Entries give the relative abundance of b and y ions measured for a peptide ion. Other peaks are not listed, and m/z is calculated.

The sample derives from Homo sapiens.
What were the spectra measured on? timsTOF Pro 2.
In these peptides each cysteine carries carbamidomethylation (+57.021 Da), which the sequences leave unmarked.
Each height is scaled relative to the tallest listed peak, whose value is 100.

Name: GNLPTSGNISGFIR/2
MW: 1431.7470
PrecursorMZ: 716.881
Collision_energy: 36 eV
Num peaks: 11
382.208 52 b4
492.293 47 y4
570.288 19 b6
579.325 68 y5
692.409 55 y6
741.353 30 b8
806.452 100 y7
863.473 23 y8
950.505 59 y9
1051.553 25 y10
1148.606 58 y11

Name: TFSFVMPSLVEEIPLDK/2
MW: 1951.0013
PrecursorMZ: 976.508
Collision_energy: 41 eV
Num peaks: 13
336.155 57 b3
472.277 100 y4
483.224 46 b4
582.292 49 b5
585.361 37 y5
713.333 50 b6
843.446 61 y7
942.514 44 y8
1055.598 26 y9
1109.570 51 b10
1239.683 73 y11
1370.724 26 y12
1469.792 43 y13

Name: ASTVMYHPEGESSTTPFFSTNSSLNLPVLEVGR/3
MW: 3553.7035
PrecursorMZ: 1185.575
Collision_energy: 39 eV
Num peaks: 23
232.140 68 y2
331.209 46 y3
460.251 67 y4
537.240 100 b10++
573.336 50 y5
672.404 55 y6
749.915 83 y14++
769.457 49 y7
882.541 26 y8
985.435 58 b18++
989.026 51 y18++
996.584 97 y9
1028.952 41 b19++
1079.475 38 b20++
1109.668 43 y10
1136.497 46 b21++
1196.700 55 y11
1202.515 38 b11
1280.071 62 b24++
1283.732 55 y12
1393.634 61 b26++
1397.775 10 y13
1578.674 22 b15

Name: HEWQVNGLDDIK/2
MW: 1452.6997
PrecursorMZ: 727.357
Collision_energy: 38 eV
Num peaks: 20
260.197 41 y2
267.109 100 b2
375.224 45 y3
453.188 27 b3
490.251 34 y4
581.247 44 b4
603.335 14 y5
660.356 7 y6
680.315 40 b5
774.399 20 y7
794.358 4 b6
851.379 32 b7
873.468 38 y8
964.464 26 b8
1001.526 21 y9
1079.490 9 b9
1187.605 29 y10
1194.517 3 b10
1307.601 13 b11
1316.648 9 y11

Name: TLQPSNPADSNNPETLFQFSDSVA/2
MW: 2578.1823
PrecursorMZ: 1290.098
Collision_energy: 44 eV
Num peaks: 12
343.198 100 b3
527.282 77 b5
625.283 32 y6
641.325 80 b6
753.341 21 y7
809.415 62 b8
900.410 22 y8
924.442 25 b9
1013.494 12 y9
1125.517 9 b11
1239.560 47 b12
1465.655 51 b14

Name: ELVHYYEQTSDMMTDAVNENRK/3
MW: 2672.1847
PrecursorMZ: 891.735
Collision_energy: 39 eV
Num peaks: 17
479.261 41 b4
523.765 43 y9++
589.285 67 y10++
642.325 29 b5
660.342 33 y5
759.411 39 y6
805.388 15 b6
830.448 31 y7
934.430 35 b7
1016.441 100 y17++
1046.522 27 y9
1062.489 40 b8
1097.973 39 y18++
1166.502 20 y19++
1216.036 31 y20++
1365.596 54 b11
1496.636 24 b12

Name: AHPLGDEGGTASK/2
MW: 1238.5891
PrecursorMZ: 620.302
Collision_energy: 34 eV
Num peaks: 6
520.273 100 y6
649.315 55 y7
764.342 82 y8
821.364 71 y9
934.448 28 y10
1031.500 71 y11

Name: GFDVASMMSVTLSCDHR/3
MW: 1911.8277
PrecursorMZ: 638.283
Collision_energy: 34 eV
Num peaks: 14
312.178 50 y2
320.124 100 b3
419.193 20 b4
444.703 75 y7++
587.235 32 y4
668.794 26 y11++
674.267 23 y5
712.310 17 y12++
787.352 41 y6
888.399 46 y7
987.468 69 y8
1074.500 39 y9
1126.491 51 b11
1205.540 45 y10

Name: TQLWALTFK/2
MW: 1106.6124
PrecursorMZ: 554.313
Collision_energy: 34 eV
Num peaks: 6
230.114 100 b2
395.229 66 y3
508.313 56 y4
579.350 100 y5
765.429 82 y6
878.513 65 y7

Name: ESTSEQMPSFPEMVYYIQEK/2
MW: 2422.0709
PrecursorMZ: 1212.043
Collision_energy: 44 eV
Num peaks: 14
276.155 95 y2
404.214 88 y3
517.298 79 y4
662.263 88 b6
680.361 69 y5
793.303 100 b7
843.425 80 y6
1124.456 43 b10
1202.576 57 y9
1299.629 99 y10
1446.697 86 y11
1533.729 25 y12
1580.661 27 b14
1630.782 27 y13

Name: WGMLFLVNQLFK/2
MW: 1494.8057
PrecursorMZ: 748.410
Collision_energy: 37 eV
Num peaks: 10
375.149 100 b3
488.233 59 b4
535.324 65 y4
635.301 80 b5
649.367 20 y5
748.435 58 y6
861.519 43 y7
1008.588 53 y8
1121.672 10 y9
1309.734 9 y11